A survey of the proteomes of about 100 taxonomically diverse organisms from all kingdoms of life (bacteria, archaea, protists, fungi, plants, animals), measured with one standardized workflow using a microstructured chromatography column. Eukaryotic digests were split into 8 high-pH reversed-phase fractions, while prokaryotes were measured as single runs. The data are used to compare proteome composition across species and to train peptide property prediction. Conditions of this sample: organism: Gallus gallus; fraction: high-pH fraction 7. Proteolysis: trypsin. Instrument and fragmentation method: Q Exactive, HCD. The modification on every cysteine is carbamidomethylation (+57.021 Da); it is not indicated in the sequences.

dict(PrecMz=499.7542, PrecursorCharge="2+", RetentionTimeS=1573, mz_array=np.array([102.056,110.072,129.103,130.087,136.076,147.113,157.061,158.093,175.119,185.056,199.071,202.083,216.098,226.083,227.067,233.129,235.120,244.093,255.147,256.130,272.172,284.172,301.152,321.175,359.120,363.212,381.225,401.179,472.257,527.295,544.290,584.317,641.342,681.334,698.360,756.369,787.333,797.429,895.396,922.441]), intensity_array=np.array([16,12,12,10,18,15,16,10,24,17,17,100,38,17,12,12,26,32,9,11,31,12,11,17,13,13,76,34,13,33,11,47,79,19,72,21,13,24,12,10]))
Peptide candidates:
- SNVNGPGTPR, probability 99%
Modifications: none | Theoretical neutral mass: 997.4941 Da | Mass error: -0.3 ppm | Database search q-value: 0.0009 | From protein: Serine/threonine-protein phosphatase 4 regulatory subunit 2 (PPP4R2, Q5ZMU6) | Organism: Gallus gallus
Peak identities:
158.093	y(1)-17
175.119	y(1)
185.056	b(2)-17
202.083	b(2)
255.147	y(2)-17
256.130	internal PGT
272.172	y(2)
301.152	b(3)
527.295	y(5)
584.317	y(6)
681.334	y(7)-17
698.360	y(7)
797.429	y(8)